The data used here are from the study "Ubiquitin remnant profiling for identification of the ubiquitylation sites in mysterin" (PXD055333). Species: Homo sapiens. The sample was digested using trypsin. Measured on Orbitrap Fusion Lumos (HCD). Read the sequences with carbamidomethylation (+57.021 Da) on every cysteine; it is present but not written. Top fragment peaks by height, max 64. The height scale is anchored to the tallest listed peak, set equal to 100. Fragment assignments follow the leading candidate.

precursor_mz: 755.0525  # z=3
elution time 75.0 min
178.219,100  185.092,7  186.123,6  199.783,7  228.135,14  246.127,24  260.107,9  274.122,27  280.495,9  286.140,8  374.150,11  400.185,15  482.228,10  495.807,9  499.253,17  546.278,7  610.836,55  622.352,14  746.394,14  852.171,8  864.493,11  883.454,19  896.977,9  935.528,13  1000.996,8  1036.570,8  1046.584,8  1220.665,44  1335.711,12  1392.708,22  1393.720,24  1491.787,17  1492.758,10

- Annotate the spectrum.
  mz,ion
622.352,y5
864.493,y6
935.528,y7
1036.570,y8
1220.665,y10
610.836,y10++
1335.711,y11
1392.708,y12
1491.787,y13
746.394,y13++
286.140,b3
400.185,b4
499.253,b5
482.228,b5-NH3
185.092,internal PS
228.135,internal IN
246.127,internal CI-CO
260.107,internal VC
274.122,internal CI
374.150,internal NVC
1393.720,y12 M+1

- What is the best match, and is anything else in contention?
  GDINVCIVGDPSTAK[GG]SQFLK
Estimated confidence: 99%

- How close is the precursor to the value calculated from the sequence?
  Error +1.9 ppm vs. calculated m/z 755.0511.

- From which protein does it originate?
  DNA replication licensing factor MCM6 (MCM6, Q14566), residues 388 to 407.